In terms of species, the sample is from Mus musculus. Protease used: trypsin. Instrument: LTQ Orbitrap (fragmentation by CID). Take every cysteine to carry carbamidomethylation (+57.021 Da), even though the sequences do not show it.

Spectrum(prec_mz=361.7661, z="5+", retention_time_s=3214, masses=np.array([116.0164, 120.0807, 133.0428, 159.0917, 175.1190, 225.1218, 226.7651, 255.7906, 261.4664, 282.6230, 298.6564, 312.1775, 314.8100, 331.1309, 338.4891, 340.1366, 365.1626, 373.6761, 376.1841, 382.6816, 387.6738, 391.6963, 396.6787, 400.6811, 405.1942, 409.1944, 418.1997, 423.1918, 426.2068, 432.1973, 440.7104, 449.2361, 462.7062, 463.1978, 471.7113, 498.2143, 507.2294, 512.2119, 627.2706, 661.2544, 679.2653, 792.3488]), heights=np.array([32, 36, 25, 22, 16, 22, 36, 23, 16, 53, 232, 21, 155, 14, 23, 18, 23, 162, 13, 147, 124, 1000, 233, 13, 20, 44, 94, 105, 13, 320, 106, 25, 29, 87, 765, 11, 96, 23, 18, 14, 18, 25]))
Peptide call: CHFFSLACWFHHR
Probability: 99%
Modified residues: only the fixed ones
Precursor error: +3.7 ppm
Intensity explained: 81%
Backbone bonds with an ion: 9 of 12
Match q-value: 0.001
Protein: Napsin-A (Napsa, O09043)
Species: Mus musculus
Neutral mass: 1803.794 Da
Matched peaks: 120.0807 = imm. F, 133.0428 = a1, 159.0917 = imm. W, 175.1190 = y1, 225.1218 = y3²⁺, 261.4664 = y5³⁺, 298.6564 = y4²⁺, 312.1775 = y2, 314.8100 = y6³⁺, 331.1309 = b5-H2O²⁺, 338.4891 = y7³⁺, 340.1366 = b5²⁺, 376.1841 = y8³⁺, 387.6738 = b6-H2O²⁺, 391.6963 = y5²⁺, 396.6787 = b6²⁺, 405.1942 = y9³⁺, 423.1918 = b7-H2O²⁺, 432.1973 = b7²⁺, 449.2361 = y3, 463.1978 = y6-NH3²⁺, 471.7113 = y6²⁺, 507.2294 = y7²⁺, 512.2119 = b8²⁺, 661.2544 = b5-H2O, 679.2653 = b5, 792.3488 = b6